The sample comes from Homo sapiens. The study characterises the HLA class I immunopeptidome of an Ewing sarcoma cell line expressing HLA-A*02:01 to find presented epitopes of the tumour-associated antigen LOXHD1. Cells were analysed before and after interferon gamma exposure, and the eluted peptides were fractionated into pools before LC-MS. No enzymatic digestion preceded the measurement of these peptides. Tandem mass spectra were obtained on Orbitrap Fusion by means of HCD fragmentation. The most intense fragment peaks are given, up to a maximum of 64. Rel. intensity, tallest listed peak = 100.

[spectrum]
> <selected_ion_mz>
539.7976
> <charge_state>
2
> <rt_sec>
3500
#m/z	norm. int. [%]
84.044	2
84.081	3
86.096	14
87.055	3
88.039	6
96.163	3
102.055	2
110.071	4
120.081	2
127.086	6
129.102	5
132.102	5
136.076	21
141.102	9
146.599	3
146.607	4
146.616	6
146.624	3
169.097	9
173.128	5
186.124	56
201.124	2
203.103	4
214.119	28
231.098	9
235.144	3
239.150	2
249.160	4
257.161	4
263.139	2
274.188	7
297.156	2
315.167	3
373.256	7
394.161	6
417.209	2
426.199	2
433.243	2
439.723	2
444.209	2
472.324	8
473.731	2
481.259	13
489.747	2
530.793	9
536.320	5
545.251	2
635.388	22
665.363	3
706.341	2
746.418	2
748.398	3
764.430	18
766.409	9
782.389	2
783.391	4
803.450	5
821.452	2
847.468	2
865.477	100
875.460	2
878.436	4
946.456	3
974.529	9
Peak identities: y2 (274.188); y3 (373.256); y4 (472.324); y5 (635.388); y6 (764.430); y7 (865.477); y7²⁺ (433.243); b2 (214.119); b3 (315.167); b4 (444.209); b6 (706.341); b8²⁺ (481.259); y2-NH3 (257.161); y6-H2O (746.418); y7-H2O (847.468); b3-H2O (297.156); b4-H2O (426.199); a1 (87.055); a2 (186.124); prec-H2O²⁺ (530.793); int VT-CO (173.128); int VT (201.124); int TE-CO (203.103); int TE (231.098); int YV-CO (235.144); int YV (263.139); int TEY (394.161); immonium E-H2O (84.044); immonium E (102.055); immonium Y (136.076)
Possible sequences: {"NVTEYVVRV": "99%"}
Theoretical neutral mass: 1077.5819 Da
Matched intensity: 70%
Bond coverage: 7 of 8
Taxon: Homo sapiens
Observed mass: 1077.581 Da
Order not shown by the fragments: N1-V2